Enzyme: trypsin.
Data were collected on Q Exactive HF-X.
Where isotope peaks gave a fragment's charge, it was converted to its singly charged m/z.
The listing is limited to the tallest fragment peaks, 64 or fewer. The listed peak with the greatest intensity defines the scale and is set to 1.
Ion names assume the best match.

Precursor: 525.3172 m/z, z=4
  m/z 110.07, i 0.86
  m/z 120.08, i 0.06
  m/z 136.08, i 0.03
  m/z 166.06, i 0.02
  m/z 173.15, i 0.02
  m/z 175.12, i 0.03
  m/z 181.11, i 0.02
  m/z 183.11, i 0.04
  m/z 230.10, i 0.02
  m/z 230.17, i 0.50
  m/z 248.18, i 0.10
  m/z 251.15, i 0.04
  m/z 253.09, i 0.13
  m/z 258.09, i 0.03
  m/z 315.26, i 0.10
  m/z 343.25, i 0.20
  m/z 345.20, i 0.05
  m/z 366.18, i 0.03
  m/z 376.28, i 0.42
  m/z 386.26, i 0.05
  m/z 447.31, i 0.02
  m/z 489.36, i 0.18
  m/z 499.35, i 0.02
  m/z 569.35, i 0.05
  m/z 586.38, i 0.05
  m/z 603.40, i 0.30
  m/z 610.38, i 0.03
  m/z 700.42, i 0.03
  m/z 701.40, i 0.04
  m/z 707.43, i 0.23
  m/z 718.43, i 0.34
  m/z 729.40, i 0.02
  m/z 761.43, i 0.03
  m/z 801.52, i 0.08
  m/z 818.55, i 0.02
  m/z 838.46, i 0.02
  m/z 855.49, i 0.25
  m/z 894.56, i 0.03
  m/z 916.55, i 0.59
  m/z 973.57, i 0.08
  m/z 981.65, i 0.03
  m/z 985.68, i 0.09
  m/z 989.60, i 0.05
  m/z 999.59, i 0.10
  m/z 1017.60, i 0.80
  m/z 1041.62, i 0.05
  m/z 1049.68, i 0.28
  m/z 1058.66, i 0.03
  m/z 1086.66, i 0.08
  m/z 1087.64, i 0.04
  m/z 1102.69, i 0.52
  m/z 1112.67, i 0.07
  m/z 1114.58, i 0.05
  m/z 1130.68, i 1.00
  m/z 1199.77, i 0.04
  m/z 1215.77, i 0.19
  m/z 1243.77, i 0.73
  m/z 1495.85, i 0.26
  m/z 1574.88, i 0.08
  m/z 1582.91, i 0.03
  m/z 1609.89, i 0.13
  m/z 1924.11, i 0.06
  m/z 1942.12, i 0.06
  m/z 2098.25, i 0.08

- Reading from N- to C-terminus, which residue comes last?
  Lysine (K)

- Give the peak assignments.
  y1 +K[+229.1629]	376.28
y2 +L	489.36
y3 +N	603.40
y4 +D	718.43
y5 +H	855.49
b1 +[+229.1629]-D	345.20
b3 +VK[+229.1629]	801.52
b4 +D	916.55
b5 +T	1017.60
b6 +I	1130.68
b7 +L	1243.77
b9 +HD	1495.85
b10 +N	1609.89
y3-NH3	586.38
y4-H2O	700.42
y4-NH3	701.40
y5-NH3	838.46
b5-H2O	999.59
b6-H2O	1112.67
a5	989.60
a6	1102.69
a7	1215.77
precursor	2098.25
internal LH	251.15
internal HD	253.09
internal LHD	366.18
imm(H)	110.07
whole tag	230.17

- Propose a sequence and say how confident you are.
  [+229.1629]-DVK[+229.1629]DTILHDNLK[+229.1629] (almost certain, 99%)

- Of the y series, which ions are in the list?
  y1, y2, y3, y4 and y5.

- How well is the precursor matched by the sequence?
  Calculated m/z 525.3173 implies an error of -0.3 ppm.

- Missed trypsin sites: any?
  1, after K3.